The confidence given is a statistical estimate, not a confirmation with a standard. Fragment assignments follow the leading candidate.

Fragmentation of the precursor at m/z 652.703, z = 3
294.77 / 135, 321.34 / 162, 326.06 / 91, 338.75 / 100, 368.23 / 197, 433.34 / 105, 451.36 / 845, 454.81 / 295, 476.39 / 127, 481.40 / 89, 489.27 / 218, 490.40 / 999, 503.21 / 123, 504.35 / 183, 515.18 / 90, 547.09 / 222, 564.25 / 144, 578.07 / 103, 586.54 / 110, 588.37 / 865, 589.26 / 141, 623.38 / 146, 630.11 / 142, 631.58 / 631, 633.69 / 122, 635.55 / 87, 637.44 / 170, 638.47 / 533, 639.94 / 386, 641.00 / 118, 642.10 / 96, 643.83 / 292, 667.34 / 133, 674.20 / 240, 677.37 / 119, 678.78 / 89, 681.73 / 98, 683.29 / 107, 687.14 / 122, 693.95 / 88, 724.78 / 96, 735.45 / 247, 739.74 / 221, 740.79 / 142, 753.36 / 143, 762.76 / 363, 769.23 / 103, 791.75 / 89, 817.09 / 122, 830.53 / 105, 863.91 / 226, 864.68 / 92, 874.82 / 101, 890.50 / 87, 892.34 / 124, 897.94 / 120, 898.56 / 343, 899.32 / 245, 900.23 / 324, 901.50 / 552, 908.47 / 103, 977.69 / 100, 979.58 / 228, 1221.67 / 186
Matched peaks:
y1 +K(+304.21) 451.36
y2 +H 588.37
y2++ 294.77
y3 +F 735.45
y3++ 368.23
y5 +LE 977.69
y5++ 489.27
y10++ 762.76
b1 +(+304.21)-Q 433.34
b2 +A 504.35
b5 +FEQ 908.47
b5++ 454.81
b6 +A 979.58
b6++ 490.40
b7++ +L 547.09
b8 +E 1221.67
b5-H2O 890.50
a2 476.39
a3 623.38
b10++ or y10-H2O++ 753.36
y2 13C 589.26
Assignment: (+304.21)-QAFEQALEFHK(+304.21) (prob. 0.99)
PTMs: a TMTpro tag on the N-terminus and a TMTpro tag on K11
Calculated mass: 1955.0762 Da
Backbone bonds with an ion: 8 of 10

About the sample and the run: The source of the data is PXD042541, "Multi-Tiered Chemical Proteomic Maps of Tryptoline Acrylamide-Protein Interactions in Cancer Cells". The sample was obtained from Homo sapiens. The study maps protein targets of stereochemically defined, alkyne-tagged tryptoline acrylamide electrophiles (stereoprobes) in human cancer cells. It combines protein-directed and cysteine-directed activity-based protein profiling of compound-treated cells. Each run appears to combine several compound treatments in one multiplexed sample. Recorded for this sample: strain: Ramos; material: cells. Enzyme: trypsin. Fragmented by CID. MS2 resolution: low (0.5 m/z tolerance).